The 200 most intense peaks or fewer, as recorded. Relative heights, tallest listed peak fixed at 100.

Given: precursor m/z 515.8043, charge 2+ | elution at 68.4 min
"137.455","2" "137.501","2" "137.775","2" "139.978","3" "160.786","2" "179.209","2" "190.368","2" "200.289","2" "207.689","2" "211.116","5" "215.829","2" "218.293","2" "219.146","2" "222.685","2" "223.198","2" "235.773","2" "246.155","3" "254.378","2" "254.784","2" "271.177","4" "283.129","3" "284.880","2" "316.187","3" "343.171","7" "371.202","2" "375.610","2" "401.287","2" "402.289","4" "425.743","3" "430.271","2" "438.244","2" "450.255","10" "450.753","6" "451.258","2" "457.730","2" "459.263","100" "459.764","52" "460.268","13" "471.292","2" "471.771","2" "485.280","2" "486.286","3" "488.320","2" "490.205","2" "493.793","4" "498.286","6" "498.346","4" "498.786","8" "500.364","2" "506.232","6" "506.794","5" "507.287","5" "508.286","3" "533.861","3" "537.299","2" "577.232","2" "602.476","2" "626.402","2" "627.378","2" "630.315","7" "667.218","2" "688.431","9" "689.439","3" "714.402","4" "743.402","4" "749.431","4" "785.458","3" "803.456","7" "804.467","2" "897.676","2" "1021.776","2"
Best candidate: ARDSTVLRL (confident)
Mods: none
Elemental formula: C43H79N15O14
Calculated monoisotopic mass: 1029.5931 Da
Mass error: +0.9 ppm
Intensity explained: 22%
Cleavages seen: 5 of 8
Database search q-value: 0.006
Peak identities: 211.116 b2-17 | 271.177 y2-17 | 343.171 b3 | 401.287 y3 | 450.255 b8^2 | 450.753 b8^2 M+1 | 451.258 b8^2 M+2 | 471.771 y8-17^2 | 506.794 precursor-18^2 | 507.287 precursor-17^2 | 630.315 b6 | 688.431 y6 | 689.439 y6 M+1 | 743.402 b7 | 785.458 y7-18 | 803.456 y7 | 804.467 y7 M+1

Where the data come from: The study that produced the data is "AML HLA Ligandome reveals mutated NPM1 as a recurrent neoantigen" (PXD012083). This one is from Homo sapiens. Experimental condition: material: peripheral blood mononuclear cells; clinical group: acute myeloid leukemia; extract: HLA-bound peptides (immunoprecipitation). The analysis was done without digesting the sample with a protease. These are CID spectra.